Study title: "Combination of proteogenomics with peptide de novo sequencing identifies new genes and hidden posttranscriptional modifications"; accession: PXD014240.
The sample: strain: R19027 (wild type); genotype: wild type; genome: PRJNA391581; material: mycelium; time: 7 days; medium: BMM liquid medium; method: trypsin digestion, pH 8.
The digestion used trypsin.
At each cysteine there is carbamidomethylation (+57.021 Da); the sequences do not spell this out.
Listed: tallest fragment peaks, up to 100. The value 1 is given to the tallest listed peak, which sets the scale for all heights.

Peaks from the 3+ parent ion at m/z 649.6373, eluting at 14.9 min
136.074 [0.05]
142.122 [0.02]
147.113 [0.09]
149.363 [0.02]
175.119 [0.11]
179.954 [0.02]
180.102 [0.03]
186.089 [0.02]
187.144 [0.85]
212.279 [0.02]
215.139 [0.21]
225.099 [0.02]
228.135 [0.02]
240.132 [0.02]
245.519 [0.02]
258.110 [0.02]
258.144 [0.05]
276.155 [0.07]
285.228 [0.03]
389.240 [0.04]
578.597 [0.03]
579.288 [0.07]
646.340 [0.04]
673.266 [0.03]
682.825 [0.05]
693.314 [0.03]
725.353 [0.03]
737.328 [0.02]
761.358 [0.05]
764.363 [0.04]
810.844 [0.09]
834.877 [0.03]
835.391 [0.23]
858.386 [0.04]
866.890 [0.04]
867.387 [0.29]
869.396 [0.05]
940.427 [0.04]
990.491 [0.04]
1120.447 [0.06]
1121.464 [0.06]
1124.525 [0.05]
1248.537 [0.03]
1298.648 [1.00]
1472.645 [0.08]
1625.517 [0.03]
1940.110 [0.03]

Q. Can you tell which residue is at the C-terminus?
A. Lysine, written K.

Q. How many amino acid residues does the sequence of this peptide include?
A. Its length is 16 residues.

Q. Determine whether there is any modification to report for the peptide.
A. Yes, it bears oxidation on M4.

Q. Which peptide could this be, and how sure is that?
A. TLLM(ox)SHKDEDDEQLEK (prob. 99%)

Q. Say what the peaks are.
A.
147.113	y1
187.144	a2
215.139	b2
258.144	y2-H2O
276.155	y2
389.240	y3
646.340	y5
693.314	y11^2+
761.358	y6
858.386	y7-H2O
866.890	y14^2+
1120.447	y9
1248.537	y10
1472.645	y12

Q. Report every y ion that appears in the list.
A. y1, y2, y3, y5, y6, y9, y10, y11, y12 and y14.

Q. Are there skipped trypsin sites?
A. 1, located after K7.